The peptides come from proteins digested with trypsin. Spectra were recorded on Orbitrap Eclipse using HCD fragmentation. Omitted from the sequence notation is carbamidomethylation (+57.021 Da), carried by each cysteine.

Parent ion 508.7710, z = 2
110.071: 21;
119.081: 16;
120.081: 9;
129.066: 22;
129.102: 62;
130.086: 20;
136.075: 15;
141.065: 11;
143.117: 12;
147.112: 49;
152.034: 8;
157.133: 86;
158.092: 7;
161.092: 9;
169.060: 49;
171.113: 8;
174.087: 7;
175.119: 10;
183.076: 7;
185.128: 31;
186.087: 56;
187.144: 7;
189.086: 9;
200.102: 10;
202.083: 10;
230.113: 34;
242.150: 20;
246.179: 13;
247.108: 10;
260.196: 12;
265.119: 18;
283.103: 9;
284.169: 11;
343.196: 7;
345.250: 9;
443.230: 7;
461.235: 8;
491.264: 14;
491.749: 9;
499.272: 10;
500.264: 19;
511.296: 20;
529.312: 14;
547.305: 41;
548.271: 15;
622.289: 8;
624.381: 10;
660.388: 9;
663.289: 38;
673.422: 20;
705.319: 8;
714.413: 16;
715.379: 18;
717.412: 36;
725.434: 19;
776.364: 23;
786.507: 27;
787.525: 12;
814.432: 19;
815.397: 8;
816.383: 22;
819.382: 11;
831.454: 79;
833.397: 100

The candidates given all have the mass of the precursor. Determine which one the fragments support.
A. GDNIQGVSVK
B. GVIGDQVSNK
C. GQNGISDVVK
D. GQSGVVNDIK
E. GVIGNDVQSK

C, i.e. GQNGISDVVK.

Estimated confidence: very high
Labelled peaks:
y1-H2O	129.102
y1-NH3	130.086
y1	147.112
a2	158.092
b2-NH3	169.060
b2	186.087
y2	246.179
b3-NH3	283.103
y3	345.250
y5	547.305
y6	660.388
y7	717.412
y8-NH3	814.432
y8	831.454